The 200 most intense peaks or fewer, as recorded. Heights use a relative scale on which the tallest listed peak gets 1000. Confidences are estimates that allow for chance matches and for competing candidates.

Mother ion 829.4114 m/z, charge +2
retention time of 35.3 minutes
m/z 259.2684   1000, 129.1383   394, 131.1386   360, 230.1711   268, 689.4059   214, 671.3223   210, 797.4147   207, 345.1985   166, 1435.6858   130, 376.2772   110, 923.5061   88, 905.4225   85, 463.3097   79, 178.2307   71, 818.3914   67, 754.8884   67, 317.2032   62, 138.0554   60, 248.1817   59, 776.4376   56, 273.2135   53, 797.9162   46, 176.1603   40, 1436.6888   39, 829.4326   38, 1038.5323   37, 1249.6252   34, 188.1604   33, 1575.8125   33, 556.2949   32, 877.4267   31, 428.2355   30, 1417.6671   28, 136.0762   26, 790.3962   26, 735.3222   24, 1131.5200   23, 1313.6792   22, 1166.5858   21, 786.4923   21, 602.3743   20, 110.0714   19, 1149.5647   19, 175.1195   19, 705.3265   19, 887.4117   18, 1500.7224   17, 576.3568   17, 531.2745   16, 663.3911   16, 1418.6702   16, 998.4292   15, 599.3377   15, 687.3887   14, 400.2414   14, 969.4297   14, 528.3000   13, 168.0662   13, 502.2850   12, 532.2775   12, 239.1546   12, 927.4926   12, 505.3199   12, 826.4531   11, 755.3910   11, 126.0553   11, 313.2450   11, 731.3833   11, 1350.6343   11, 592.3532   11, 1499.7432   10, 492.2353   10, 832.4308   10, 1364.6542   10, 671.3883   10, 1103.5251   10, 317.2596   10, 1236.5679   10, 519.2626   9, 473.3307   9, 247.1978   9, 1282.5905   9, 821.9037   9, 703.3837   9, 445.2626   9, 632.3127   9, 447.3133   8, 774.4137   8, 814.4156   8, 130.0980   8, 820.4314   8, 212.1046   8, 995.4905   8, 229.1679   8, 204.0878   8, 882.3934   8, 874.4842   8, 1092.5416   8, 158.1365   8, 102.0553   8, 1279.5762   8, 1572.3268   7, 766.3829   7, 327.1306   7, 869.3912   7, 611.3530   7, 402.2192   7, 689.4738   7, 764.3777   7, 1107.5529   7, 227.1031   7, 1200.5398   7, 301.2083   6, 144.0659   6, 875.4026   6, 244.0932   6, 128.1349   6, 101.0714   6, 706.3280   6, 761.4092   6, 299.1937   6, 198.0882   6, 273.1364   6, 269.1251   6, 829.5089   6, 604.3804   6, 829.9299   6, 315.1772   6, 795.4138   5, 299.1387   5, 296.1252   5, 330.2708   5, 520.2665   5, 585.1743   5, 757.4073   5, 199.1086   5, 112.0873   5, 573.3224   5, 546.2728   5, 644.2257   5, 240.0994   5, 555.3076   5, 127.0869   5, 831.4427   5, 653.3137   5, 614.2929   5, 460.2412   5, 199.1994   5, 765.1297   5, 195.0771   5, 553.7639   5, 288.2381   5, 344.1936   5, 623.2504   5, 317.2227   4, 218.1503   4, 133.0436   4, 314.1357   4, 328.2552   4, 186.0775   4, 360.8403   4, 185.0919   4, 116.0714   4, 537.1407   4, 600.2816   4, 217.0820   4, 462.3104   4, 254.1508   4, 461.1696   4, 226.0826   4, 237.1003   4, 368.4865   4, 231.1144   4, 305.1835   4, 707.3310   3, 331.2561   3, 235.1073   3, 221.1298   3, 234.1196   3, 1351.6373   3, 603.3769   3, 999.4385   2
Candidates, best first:
1. [+229.1629]-DM[+15.9949]QDFSPESK[+229.1629]	high, 99%
Modifications: a TMT 6/10/11-plex tag on the N-terminus, oxidation on M2 and a TMT 6/10/11-plex tag on K10; Calculated mass: 1656.8071 Da; Precursor error: +0.7 ppm; Cleavages seen: 9 of 9; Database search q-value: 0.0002; Protein match: HTH-type transcriptional regulator Xre (xre, P23789); Measured neutral mass: 1656.808 Da; Order not fixed by the main ion series: none
Peak labels:
129.1383	tag reporter
131.1386	tag reporter
230.1711	intact tag
689.4059	y4
671.3223	b4-CH4SO
797.4147	precursor-CH4SO++
345.1985	b1
376.2772	y1
923.5061	y6
905.4225	b6-CH4SO
463.3097	y2
818.3914	b5-CH4SO
317.2032	a1
776.4376	y5
797.9162	precursor-CH4SO++ isotope
1038.5323	y7
1249.6252	y9-CH4SO
556.2949	b3-CH4SO
428.2355	b2-CH4SO
735.3222	b4
1131.5200	b8-CH4SO
1166.5858	y8
1149.5647	y8-NH3
969.4297	b6
592.3532	y3
492.2353	b2
882.3934	b5
102.0553	imm. E
128.1349	tag reporter
101.0714	imm. Q
296.1252	SPE-H2O internal
314.1357	SPE internal
707.3310	a4

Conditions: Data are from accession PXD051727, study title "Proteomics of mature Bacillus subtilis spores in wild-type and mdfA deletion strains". The sample under study is from Bacillus subtilis PY79. Conditions of this sample: strain: PY79; material: mature spores; extract: high pH reversed-phase peptide fraction; fraction: 1. The sample was digested using trypsin. Acquisition was done on Orbitrap Fusion.